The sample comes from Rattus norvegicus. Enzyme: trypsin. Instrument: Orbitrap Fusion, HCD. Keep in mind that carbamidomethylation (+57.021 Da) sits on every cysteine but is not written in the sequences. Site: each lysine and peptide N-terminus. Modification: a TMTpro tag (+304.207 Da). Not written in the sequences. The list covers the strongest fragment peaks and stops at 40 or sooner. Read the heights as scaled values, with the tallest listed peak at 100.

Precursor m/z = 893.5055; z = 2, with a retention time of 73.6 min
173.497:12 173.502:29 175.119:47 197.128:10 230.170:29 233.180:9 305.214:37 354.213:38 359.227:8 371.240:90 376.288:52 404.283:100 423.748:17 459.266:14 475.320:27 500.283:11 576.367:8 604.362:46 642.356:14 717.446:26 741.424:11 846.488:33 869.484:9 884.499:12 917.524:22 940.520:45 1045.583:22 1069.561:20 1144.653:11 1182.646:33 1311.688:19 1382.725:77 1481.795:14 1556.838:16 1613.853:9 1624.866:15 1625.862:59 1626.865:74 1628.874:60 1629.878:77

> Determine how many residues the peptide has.
It contains 14 residues.

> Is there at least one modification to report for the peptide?
No, nothing to report.

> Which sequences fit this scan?
VAELEAQVAAEPVR
Estimated probability: 99%

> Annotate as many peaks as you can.
175.119	y1
371.240	y3
500.283	y4
642.356	y6
741.424	y7
869.484	y8
940.520	y9
1069.561	y10
1182.646	y11
1311.688	y12
1382.725	y13
404.283	b1
475.320	b2
604.362	b3
717.446	b4
846.488	b5
917.524	b6
1045.583	b7
1144.653	b8
354.213	y3-NH3
376.288	a1
576.367	a3
884.499	precursor-H2O++
197.128	int. PV
305.214	intact tag

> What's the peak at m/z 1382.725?
m/z 1382.725 is y13: the last 13 residues (AELEAQVAAEPVR), charge 1+.

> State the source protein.
Homer protein homolog 3 (Homer3, Q9Z2X5), residues 230 to 243.

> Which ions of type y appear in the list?
y1, y3, y4, y6, y7, y8, y9, y10, y11, y12 and y13.

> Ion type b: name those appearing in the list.
b1, b2, b3, b4, b5, b6, b7 and b8.